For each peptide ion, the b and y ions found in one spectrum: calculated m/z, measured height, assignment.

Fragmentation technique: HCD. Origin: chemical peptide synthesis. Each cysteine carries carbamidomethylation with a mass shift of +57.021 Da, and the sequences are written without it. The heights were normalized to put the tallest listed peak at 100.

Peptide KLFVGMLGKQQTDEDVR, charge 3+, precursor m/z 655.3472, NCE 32
m/z 274.187, Int. 100 "y2"
m/z 738.859, Int. 19 "y13++"
m/z 861.928, Int. 19 "y15++"
m/z 734.332, Int. 13 "y6"
m/z 788.393, Int. 11 "y14++"
m/z 175.119, Int. 11 "y1"
m/z 990.449, Int. 10 "y8"
m/z 242.186, Int. 9 "b2"
m/z 518.257, Int. 9 "y4"
m/z 1175.565, Int. 8 "y10"
m/z 918.470, Int. 8 "y16++"
m/z 633.284, Int. 7 "y5"
m/z 588.286, Int. 7 "y10++"
m/z 644.828, Int. 6 "y11++"
m/z 488.323, Int. 6 "b4"
m/z 845.927, Int. 6 "b15++"
m/z 389.255, Int. 5 "b3"
m/z 676.385, Int. 4 "b6"
m/z 559.775, Int. 4 "y9++"
m/z 389.214, Int. 3 "y3"
m/z 710.348, Int. 3 "y12++"
m/z 789.469, Int. 3 "b7"
m/z 1288.649, Int. 3 "y11"
m/z 1118.544, Int. 2 "y9"
m/z 545.345, Int. 2 "b5"
m/z 551.826, Int. 2 "b10++"
m/z 195.111, Int. 2 "y3++"
m/z 1476.711, Int. 2 "y13"
m/z 723.892, Int. 1 "b13++"
m/z 615.855, Int. 1 "b11++"
m/z 495.728, Int. 1 "y8++"
m/z 666.379, Int. 1 "b12++"
m/z 1102.644, Int. 1 "b10"
m/z 487.796, Int. 1 "b9++"
m/z 367.669, Int. 1 "y6++"
m/z 1419.690, Int. 1 "y12"
m/z 1575.780, Int. 1 "y14"
m/z 431.699, Int. 1 "y7++"

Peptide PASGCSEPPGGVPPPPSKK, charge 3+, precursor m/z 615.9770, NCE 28
m/z 375.729, Int. 100 "y7++"
m/z 750.451, Int. 60 "y7"
m/z 579.338, Int. 26 "y12++"
m/z 689.256, Int. 25 "b7"
m/z 1096.473, Int. 24 "b12"
m/z 997.404, Int. 24 "b11"
m/z 653.398, Int. 11 "y6"
m/z 556.345, Int. 10 "y5"
m/z 839.417, Int. 5 "y17++"
m/z 786.309, Int. 5 "b8"
m/z 327.203, Int. 4 "y6++"
m/z 147.113, Int. 4 "y1"
m/z 1060.615, Int. 3 "y11"
m/z 963.562, Int. 3 "y10"
m/z 169.097, Int. 2 "b2"
m/z 874.935, Int. 2 "y18++"
m/z 278.676, Int. 2 "y5++"
m/z 473.181, Int. 2 "b5"
m/z 940.383, Int. 2 "b10"
m/z 1157.668, Int. 2 "y12"
m/z 256.129, Int. 1 "b3"

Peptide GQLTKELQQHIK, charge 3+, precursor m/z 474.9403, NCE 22
m/z 619.367, Int. 100 "y10++"
m/z 562.825, Int. 36 "y9++"
m/z 186.087, Int. 33 "b2"
m/z 299.171, Int. 5 "b3"
m/z 512.301, Int. 4 "y8++"
m/z 525.314, Int. 3 "y4"
m/z 147.113, Int. 3 "y1"
m/z 653.373, Int. 3 "y5"
m/z 582.312, Int. 3 "b10++"
m/z 638.854, Int. 3 "b11++"
m/z 383.732, Int. 3 "y6++"
m/z 657.357, Int. 2 "b6"
m/z 260.197, Int. 2 "y2"
m/z 397.256, Int. 1 "y3"
m/z 400.219, Int. 1 "b4"
m/z 895.500, Int. 1 "y7"
m/z 448.253, Int. 1 "y7++"
m/z 385.724, Int. 1 "b7++"
m/z 770.441, Int. 1 "b7"
m/z 449.753, Int. 1 "b8++"

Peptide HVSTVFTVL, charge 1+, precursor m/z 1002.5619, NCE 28
m/z 871.467, Int. 100 "b8"
m/z 524.283, Int. 97 "b5"
m/z 237.135, Int. 95 "b2"
m/z 671.351, Int. 76 "b6"
m/z 772.399, Int. 54 "b7"
m/z 425.214, Int. 47 "b4"
m/z 324.167, Int. 19 "b3"

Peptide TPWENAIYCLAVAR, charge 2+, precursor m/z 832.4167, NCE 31
m/z 852.440, Int. 100 "y7"
m/z 1150.604, Int. 71 "y10"
m/z 965.524, Int. 61 "y8"
m/z 1279.646, Int. 53 "y11"
m/z 1036.561, Int. 41 "y9"
m/z 689.376, Int. 29 "y6"
m/z 1465.726, Int. 26 "y12"
m/z 781.893, Int. 21 "y13++"
m/z 385.187, Int. 20 "b3"
m/z 199.108, Int. 19 "b2"
m/z 514.230, Int. 19 "b4"
m/z 699.310, Int. 16 "b6"
m/z 416.262, Int. 12 "y4"
m/z 246.156, Int. 11 "y2"
m/z 175.119, Int. 9 "y1"
m/z 345.224, Int. 8 "y3"
m/z 529.346, Int. 8 "y5"
m/z 628.273, Int. 8 "b5"
m/z 812.394, Int. 5 "b7"
m/z 733.366, Int. 2 "y12++"
m/z 1319.609, Int. 2 "b11"

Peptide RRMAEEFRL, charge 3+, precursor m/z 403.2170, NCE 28
m/z 132.102, Int. 100 "y1"
m/z 387.190, Int. 64 "b6++"
m/z 435.271, Int. 47 "y3"
m/z 564.314, Int. 39 "y4"
m/z 460.724, Int. 29 "b7++"
m/z 693.357, Int. 25 "y5"
m/z 322.668, Int. 15 "b5++"
m/z 157.108, Int. 14 "b2++"
m/z 895.434, Int. 12 "y7"
m/z 764.394, Int. 11 "y6"
m/z 218.139, Int. 8 "y3++"
m/z 288.203, Int. 8 "y2"

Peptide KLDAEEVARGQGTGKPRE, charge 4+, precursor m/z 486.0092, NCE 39
m/z 401.214, Int. 100 "y3"
m/z 692.868, Int. 66 "y13++"
m/z 628.347, Int. 62 "y12++"
m/z 578.813, Int. 42 "y11++"
m/z 757.390, Int. 40 "y14++"
m/z 586.331, Int. 33 "y5"
m/z 792.908, Int. 32 "y15++"
m/z 850.422, Int. 30 "y16++"
m/z 543.294, Int. 10 "y10++"
m/z 529.309, Int. 9 "y4"
m/z 744.400, Int. 8 "y7"
m/z 557.293, Int. 8 "b5"
m/z 687.378, Int. 7 "y6"
m/z 686.336, Int. 6 "b6"
m/z 929.480, Int. 6 "y9"
m/z 428.250, Int. 6 "b4"
m/z 357.213, Int. 6 "b3"
m/z 242.186, Int. 5 "b2"
m/z 535.285, Int. 4 "b10++"
m/z 599.315, Int. 4 "b11++"
m/z 304.162, Int. 4 "y2"
m/z 505.262, Int. 3 "y14+++"
m/z 627.826, Int. 3 "b12++"
m/z 344.193, Int. 3 "y6++"
m/z 419.234, Int. 3 "y12+++"
m/z 528.941, Int. 3 "y15+++"
m/z 293.669, Int. 2 "y5++"
m/z 785.404, Int. 2 "b7"
m/z 856.441, Int. 2 "b8"
m/z 567.283, Int. 2 "y16+++"
m/z 462.248, Int. 2 "y13+++"
m/z 465.244, Int. 2 "y9++"
m/z 372.704, Int. 2 "y7++"
m/z 678.349, Int. 2 "b13++"
m/z 148.060, Int. 1 "y1"
m/z 872.458, Int. 1 "y8"
m/z 770.908, Int. 1 "b15++"
m/z 604.978, Int. 1 "y17+++"
m/z 706.860, Int. 1 "b14++"
m/z 265.158, Int. 1 "y4++"
m/z 506.775, Int. 1 "b9++"

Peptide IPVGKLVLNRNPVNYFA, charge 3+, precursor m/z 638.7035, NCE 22
m/z 839.494, Int. 100 "b15++"
m/z 757.962, Int. 50 "b14++"
m/z 237.123, Int. 31 "y2"
m/z 700.940, Int. 17 "b13++"
m/z 901.010, Int. 13 "y16++"
m/z 913.028, Int. 10 "b16++"
m/z 602.880, Int. 7 "b11++"
m/z 852.483, Int. 6 "y15++"
m/z 400.187, Int. 4 "y3"
m/z 211.144, Int. 3 "b2"
m/z 710.351, Int. 3 "y6"
m/z 514.230, Int. 3 "y4"
m/z 802.949, Int. 2 "y14++"

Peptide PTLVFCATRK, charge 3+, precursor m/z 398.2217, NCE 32
m/z 635.329, Int. 100 "y5"
m/z 475.299, Int. 99 "y4"
m/z 782.398, Int. 97 "y6"
m/z 312.192, Int. 51 "b3"
m/z 881.466, Int. 46 "y7"
m/z 411.260, Int. 43 "b4"
m/z 404.262, Int. 37 "y3"
m/z 391.703, Int. 34 "y6++"
m/z 199.108, Int. 26 "b2"
m/z 441.237, Int. 18 "y7++"
m/z 318.168, Int. 16 "y5++"
m/z 497.779, Int. 7 "y8++"
m/z 303.214, Int. 7 "y2"
m/z 548.303, Int. 7 "y9++"
m/z 147.113, Int. 7 "y1"
m/z 558.329, Int. 5 "b5"
m/z 238.153, Int. 4 "y4++"
m/z 202.634, Int. 2 "y3++"
m/z 994.550, Int. 1 "y8"

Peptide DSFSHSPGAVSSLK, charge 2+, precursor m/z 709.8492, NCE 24
m/z 758.441, Int. 100 "y8"
m/z 661.258, Int. 77 "b6"
m/z 845.473, Int. 70 "y9"
m/z 652.336, Int. 64 "y13++"
m/z 535.285, Int. 44 "y11++"
m/z 491.769, Int. 42 "y10++"
m/z 574.226, Int. 37 "b5"
m/z 608.820, Int. 35 "y12++"
m/z 982.532, Int. 21 "y10"
m/z 434.261, Int. 21 "y4"
m/z 147.113, Int. 19 "y1"
m/z 1069.564, Int. 11 "y11"
m/z 260.197, Int. 10 "y2"
m/z 985.437, Int. 10 "b10"
m/z 347.229, Int. 10 "y3"
m/z 437.167, Int. 9 "b4"
m/z 533.329, Int. 8 "y5"
m/z 886.369, Int. 8 "b9"
m/z 350.135, Int. 8 "b3"
m/z 493.222, Int. 7 "b10++"
m/z 1272.585, Int. 7 "b13"
m/z 661.388, Int. 5 "y7"
m/z 1159.501, Int. 5 "b12"
m/z 536.738, Int. 3 "b11++"
m/z 203.066, Int. 3 "b2"
m/z 1072.469, Int. 3 "b11"
m/z 443.688, Int. 3 "b9++"
m/z 580.254, Int. 2 "b12++"
m/z 604.366, Int. 2 "y6"
m/z 815.332, Int. 1 "b8"
m/z 636.796, Int. 1 "b13++"
m/z 1216.632, Int. 1 "y12"

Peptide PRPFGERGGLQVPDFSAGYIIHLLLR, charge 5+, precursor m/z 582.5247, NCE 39
m/z 598.320, Int. 100 "b11++"
m/z 651.430, Int. 39 "y5"
m/z 534.291, Int. 38 "b10++"
m/z 764.514, Int. 31 "y6"
m/z 753.894, Int. 24 "b14++"
m/z 514.371, Int. 23 "y4"
m/z 254.161, Int. 22 "b2"
m/z 647.854, Int. 19 "b12++"
m/z 877.598, Int. 18 "y7"
m/z 175.119, Int. 17 "y1"
m/z 1097.683, Int. 16 "y9"
m/z 477.749, Int. 13 "b9++"
m/z 1168.720, Int. 10 "y10"
m/z 628.380, Int. 10 "y11++"
m/z 326.219, Int. 10 "y5++"
m/z 549.345, Int. 9 "y9++"
m/z 401.287, Int. 8 "y3"
m/z 1255.752, Int. 7 "y11"
m/z 288.203, Int. 7 "y2"
m/z 1040.661, Int. 6 "y8"
m/z 807.954, Int. 5 "y14++"
m/z 399.216, Int. 4 "b11+++"
m/z 701.914, Int. 4 "y12++"
m/z 759.427, Int. 4 "y13++"
m/z 840.448, Int. 4 "b7"
m/z 382.761, Int. 3 "y6++"
m/z 538.972, Int. 3 "y14+++"

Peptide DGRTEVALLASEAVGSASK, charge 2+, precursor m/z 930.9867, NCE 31
m/z 449.235, Int. 100 "y5"
m/z 234.145, Int. 78 "y2"
m/z 548.304, Int. 50 "y6"
m/z 842.437, Int. 48 "b8"
m/z 147.113, Int. 39 "y1"
m/z 392.214, Int. 35 "y4"
m/z 955.521, Int. 34 "b9"
m/z 305.182, Int. 32 "y3"
m/z 619.341, Int. 32 "y7"
m/z 906.453, Int. 30 "y10"
m/z 1026.558, Int. 28 "b10"
m/z 513.783, Int. 28 "b10++"
m/z 478.264, Int. 26 "b9++"
m/z 835.416, Int. 23 "y9"
m/z 1313.670, Int. 22 "b13"
m/z 658.315, Int. 21 "b6"
m/z 1242.632, Int. 19 "b12"
m/z 729.353, Int. 18 "b7"
m/z 1412.738, Int. 18 "b14"
m/z 559.247, Int. 16 "b5"
m/z 1019.537, Int. 15 "y11"
m/z 1113.590, Int. 13 "b11"
m/z 657.338, Int. 11 "b13++"
m/z 329.157, Int. 11 "b3"
m/z 621.820, Int. 10 "b12++"
m/z 873.473, Int. 10 "y18++"
m/z 748.384, Int. 9 "y8"
m/z 1132.621, Int. 7 "y12"
m/z 1627.829, Int. 7 "b17"
m/z 557.299, Int. 6 "b11++"
m/z 1469.759, Int. 6 "b15"
m/z 1203.658, Int. 5 "y13"